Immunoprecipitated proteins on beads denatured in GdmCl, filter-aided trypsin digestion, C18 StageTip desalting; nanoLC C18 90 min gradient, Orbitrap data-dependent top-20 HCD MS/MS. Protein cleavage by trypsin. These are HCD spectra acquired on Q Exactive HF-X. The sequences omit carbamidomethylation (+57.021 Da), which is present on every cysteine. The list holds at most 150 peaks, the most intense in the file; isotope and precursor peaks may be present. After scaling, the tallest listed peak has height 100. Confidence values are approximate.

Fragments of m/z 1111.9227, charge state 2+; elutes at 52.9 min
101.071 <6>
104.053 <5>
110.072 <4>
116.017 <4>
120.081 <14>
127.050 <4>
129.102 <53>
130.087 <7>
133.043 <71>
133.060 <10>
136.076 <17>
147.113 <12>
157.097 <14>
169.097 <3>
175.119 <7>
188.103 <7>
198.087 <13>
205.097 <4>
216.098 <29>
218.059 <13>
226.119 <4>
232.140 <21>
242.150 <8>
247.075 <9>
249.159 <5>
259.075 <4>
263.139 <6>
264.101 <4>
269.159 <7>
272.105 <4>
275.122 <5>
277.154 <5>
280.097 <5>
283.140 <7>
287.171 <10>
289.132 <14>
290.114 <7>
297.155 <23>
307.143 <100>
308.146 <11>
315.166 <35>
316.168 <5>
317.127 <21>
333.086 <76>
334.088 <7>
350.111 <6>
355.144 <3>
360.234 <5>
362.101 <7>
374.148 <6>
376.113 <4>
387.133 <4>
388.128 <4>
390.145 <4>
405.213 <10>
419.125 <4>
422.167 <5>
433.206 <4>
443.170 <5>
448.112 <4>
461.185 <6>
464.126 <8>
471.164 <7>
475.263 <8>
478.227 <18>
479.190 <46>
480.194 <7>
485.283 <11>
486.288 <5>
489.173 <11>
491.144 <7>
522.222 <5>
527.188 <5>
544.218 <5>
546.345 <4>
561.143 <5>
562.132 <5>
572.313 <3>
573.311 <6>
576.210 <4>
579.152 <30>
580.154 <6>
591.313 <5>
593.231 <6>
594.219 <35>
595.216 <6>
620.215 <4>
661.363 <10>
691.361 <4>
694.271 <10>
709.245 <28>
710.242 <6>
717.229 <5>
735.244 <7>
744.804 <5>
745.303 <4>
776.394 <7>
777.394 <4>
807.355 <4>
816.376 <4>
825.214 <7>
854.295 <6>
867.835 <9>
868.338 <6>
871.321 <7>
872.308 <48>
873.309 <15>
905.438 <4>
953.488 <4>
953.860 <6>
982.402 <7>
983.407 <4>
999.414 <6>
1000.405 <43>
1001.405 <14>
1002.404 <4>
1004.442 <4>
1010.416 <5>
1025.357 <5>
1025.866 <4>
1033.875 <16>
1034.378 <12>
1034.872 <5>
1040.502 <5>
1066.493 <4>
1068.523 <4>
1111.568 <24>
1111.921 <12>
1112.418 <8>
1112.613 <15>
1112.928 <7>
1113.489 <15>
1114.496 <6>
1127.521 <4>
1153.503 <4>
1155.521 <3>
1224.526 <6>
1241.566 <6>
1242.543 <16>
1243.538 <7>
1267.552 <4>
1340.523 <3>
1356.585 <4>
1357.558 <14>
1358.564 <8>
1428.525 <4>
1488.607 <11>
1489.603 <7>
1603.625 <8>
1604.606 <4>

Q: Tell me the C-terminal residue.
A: Lysine, written K.

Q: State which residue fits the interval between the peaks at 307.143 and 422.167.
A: Gap 115.024: asparagine (N) with deamidation, residue mass 115.027.

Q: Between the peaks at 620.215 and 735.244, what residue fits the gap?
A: The two peaks differ by 115.029; this matches aspartate (D), residue mass 115.027.

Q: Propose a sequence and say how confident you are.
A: GVCGDMDMDEIKYDDGN[+0.9840]CK (near certain, 99%)

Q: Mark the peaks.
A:
147.113  y1
307.143  y2
422.167  y3
479.190  y4
594.219  y5
709.245  y6
872.308  y7
1000.405  y8
1357.558  y11
1488.607  y12
744.804  y12^2
1603.625  y13
867.835  y14^2
953.860  y16^2
1033.875  y17^2
157.097  b2
317.127  b3
374.148  b4
489.173  b5
620.215  b6
735.244  b7
130.087  y1-NH3
290.114  y2-NH3
576.210  y5-H2O
854.295  y7-H2O
1224.526  y10-H2O
1340.523  y11-NH3
1025.357  y17-NH3^2
471.164  b5-H2O
717.229  b7-H2O
129.102  a2
289.132  a3
1111.921  parent^2
218.059  int. CG
247.075  int. DM
333.086  int. CGD
362.101  int. DMD
419.125  int. GDMD
448.112  int. DGN[+0.9840]C
464.126  int. CGDM
491.144  int. DMDE
522.222  int. KYDD
104.053  imm(M)
133.043  imm(C(cam))
136.076  imm(Y)
308.146  y2+i
334.088  int. CGD+i
480.194  y4+i
710.242  y6+i
745.303  y12^2+i
868.338  y14^2+i
873.309  y7+i
1001.405  y8+i
1002.404  y8+2i
1025.866  y17-NH3^2+i
1034.378  y17^2+i
1034.872  y17^2+2i
1112.418  parent^2+i
1112.928  parent^2+2i
1358.564  y11+i
1489.603  y12+i

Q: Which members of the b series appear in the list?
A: b2, b3, b4, b5, b6 and b7.

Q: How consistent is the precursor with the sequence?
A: Error +1.6 ppm vs. calculated m/z 1111.9209.